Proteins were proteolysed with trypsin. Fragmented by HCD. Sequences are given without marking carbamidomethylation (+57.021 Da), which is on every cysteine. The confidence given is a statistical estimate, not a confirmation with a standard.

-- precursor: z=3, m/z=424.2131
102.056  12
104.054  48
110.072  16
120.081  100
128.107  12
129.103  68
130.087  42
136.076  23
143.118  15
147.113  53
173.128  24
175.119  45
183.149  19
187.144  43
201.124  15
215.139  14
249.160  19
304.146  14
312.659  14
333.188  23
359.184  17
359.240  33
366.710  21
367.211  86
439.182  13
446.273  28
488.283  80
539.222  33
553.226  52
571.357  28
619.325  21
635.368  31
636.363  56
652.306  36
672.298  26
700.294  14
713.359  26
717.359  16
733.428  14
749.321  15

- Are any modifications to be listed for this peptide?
  None to report.

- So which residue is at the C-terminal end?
  R, that is, arginine.

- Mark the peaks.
  y1 +R: 175.119
y3 +AI: 359.240
y4 +E: 488.283
y5 +M: 619.325
y6^2 +L: 366.710
b5: 539.222
b6 +L: 652.306
immonium E: 102.056
immonium M: 104.054
immonium H: 110.072

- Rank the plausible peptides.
  SAHENLMEAIR (0.99)

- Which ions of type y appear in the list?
  y1, y3, y4, y5 and y6.